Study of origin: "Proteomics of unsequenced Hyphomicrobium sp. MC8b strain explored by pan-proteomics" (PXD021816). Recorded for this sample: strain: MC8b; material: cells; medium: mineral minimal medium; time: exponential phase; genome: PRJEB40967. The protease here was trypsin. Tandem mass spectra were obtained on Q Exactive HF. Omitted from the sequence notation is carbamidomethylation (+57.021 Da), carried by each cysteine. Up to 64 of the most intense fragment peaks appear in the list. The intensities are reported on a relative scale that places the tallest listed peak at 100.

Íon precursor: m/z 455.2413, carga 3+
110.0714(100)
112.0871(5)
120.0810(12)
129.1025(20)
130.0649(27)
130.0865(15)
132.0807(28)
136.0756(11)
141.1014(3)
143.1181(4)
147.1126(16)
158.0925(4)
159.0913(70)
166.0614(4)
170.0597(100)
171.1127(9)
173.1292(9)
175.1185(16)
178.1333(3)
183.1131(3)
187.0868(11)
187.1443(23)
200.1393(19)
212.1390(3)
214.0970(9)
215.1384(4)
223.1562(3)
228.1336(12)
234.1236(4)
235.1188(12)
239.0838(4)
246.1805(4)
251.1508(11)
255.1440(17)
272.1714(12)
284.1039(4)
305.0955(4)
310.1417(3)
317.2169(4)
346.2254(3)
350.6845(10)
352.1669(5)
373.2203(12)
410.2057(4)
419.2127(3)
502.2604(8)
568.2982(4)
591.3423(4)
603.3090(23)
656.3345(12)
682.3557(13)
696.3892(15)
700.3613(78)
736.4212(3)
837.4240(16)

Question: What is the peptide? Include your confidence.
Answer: WNLLHPTETPR
Chance of being right: 0.99

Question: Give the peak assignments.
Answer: immonium H = 110.0714 | y(6) = 700.3613 | immonium W = 159.0913 | y(5) = 603.3090 | NL-28 internal = 200.1393 | y(2)-17 = 255.1440 | y(7) = 837.4240 | y(1) = 175.1185 | y(6)-18 = 682.3557 | HP internal = 235.1188 | y(2) = 272.1714 | y(3) = 373.2203 | NL internal = 228.1336 | LH internal = 251.1508 | y(6)^2+ = 350.6845 | y(4) = 502.2604 | immonium R-17 = 112.0871 | b(2)-17 = 284.1039 | y(1)-17 = 158.0925 | y(7)-18^2+ = 410.2057 | y(7)^2+ = 419.2127 | LH-28 internal = 223.1562

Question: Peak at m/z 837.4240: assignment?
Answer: m/z 837.4240 represents y(7), namely the last 7 residues (HPTETPR), charge 1+.

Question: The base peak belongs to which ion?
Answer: Peak at m/z 110.0714, assigned immonium H: the immonium ion of histidine.